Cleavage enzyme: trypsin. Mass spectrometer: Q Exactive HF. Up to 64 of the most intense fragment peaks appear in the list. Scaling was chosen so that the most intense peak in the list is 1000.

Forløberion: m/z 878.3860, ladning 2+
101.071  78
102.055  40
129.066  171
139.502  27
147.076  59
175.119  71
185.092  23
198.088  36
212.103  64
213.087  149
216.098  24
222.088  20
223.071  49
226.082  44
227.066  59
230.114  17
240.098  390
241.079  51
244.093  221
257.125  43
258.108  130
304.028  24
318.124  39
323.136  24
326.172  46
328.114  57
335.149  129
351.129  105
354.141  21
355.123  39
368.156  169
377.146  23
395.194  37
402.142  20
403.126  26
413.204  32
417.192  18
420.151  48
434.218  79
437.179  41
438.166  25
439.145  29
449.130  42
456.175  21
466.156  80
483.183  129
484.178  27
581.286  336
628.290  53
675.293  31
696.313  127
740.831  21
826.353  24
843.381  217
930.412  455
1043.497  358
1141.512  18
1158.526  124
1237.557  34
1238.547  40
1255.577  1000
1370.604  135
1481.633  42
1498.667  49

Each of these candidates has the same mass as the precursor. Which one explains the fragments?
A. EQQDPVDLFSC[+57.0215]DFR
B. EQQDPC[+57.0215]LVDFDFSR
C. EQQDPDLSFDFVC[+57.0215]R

Answer: C

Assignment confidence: confident, 99%
Peak labels:
ion	m/z
y10	1255.577
y7	930.412
b2-H2O	240.098
y8	1043.497
y4	581.286
internal QD	244.093
y6	843.381
b3-H2O	368.156
internal DP	213.087
y11	1370.604
b2	258.108
y2	335.149
b4-H2O	483.183
y5	696.313
y9	1158.526
y3	434.218
imm(Q)	101.071
y1	175.119
internal DPD	328.114
y10 2+	628.290
b2-NH3	241.079
y12	1498.667
internal PDL	326.172
internal QQ	257.125
y12-NH3	1481.633
a1	102.055
y10-NH3	1238.547
y2-NH3	318.124
y10-H2O	1237.557
internal PDLS	413.204
internal PDLSFD	675.293
internal QD-CO	216.098
b7	826.353
internal DP-CO	185.092
internal QDPD	456.175
y12-H2O 2+	740.831
y3-NH3	417.192
a2	230.114